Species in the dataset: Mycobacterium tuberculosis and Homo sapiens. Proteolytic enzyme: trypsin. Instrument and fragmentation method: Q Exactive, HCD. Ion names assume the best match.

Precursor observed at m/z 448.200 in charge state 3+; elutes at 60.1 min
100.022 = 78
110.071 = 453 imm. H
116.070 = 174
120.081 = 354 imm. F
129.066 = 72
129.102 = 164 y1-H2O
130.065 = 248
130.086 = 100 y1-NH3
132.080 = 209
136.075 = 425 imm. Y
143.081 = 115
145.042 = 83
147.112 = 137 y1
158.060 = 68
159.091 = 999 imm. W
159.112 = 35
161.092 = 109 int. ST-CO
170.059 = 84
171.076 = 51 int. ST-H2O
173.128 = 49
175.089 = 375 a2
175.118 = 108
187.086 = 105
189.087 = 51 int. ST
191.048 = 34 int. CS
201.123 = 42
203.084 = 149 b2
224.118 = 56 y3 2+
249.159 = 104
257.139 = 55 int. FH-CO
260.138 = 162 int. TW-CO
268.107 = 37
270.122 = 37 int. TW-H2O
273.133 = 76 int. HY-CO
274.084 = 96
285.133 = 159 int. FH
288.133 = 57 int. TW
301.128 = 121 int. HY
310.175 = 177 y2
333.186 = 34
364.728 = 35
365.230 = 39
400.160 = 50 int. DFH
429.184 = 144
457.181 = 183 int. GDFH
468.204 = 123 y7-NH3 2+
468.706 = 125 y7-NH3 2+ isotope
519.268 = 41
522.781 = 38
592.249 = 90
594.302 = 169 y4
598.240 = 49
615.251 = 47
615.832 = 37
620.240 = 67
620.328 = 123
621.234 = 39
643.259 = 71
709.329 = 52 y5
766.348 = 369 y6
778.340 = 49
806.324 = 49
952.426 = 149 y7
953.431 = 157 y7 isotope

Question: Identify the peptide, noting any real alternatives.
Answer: VCSTWGDFHYK
Probability correct: 0.99